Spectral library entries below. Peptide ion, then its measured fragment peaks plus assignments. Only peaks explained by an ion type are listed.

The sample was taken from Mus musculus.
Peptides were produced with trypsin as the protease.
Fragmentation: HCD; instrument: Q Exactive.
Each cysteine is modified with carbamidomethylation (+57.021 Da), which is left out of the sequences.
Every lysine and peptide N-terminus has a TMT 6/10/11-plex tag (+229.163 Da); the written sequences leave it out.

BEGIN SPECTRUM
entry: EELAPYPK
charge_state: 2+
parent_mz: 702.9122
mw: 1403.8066
mass/charge|RelativeIntensity|ion
473.329|100|y2
230.170|69|whole tag
488.256|56|b2
601.340|43|b3
672.377|39|b4
733.445|26|y4
359.213|24|b1
376.276|23|y1
460.261|15|a2
573.345|12|a3
331.218|12|a1
932.493|8|b6
804.482|6|y5
636.393|5|y3
904.499|5|a6
769.430|5|b5
644.383|4|a4
233.129|3|PY-CO internal
136.076|3|imm(Y)
654.367|3|b4-H2O
693.905|3|prec-H2O 2+
261.123|2|PY internal
102.056|2|imm(E)
END SPECTRUM
Confidence: 99%

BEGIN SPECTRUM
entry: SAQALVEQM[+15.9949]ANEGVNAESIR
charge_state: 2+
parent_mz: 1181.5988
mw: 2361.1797
mass/charge|RelativeIntensity|ion
516.298|100|b3
230.170|84|whole tag
587.336|68|b4
700.419|65|b5
388.240|39|b2
317.202|33|b1
488.303|32|a3
799.488|31|b6
175.119|29|y1
845.446|27|y8
289.208|23|a1
928.525|19|b7
559.341|18|a4
360.244|17|a2
689.357|11|y6
672.423|11|a5
375.235|10|y3
771.491|9|a6
1056.586|8|b8
157.108|5|y1-H2O
244.093|5|NE internal
END SPECTRUM
Confidence: 99%

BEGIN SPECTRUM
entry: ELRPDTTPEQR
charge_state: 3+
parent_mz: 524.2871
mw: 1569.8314
mass/charge|RelativeIntensity|ion
230.170|100|whole tag
420.743|99|b5 2+
303.178|94|y2
175.119|62|y1
359.213|47|b1
611.372|35|b3-NH3
731.371|34|y6
529.273|33|y4
314.703|26|b3 2+
331.220|22|a1
472.297|22|b2
521.791|17|b7 2+
158.093|17|y1-NH3
112.087|17|imm(R-NH3)
102.055|17|imm(E)
634.838|16|b9 2+
471.267|15|b6 2+
943.451|13|y8
512.246|12|y4-NH3
END SPECTRUM
Confidence: 99%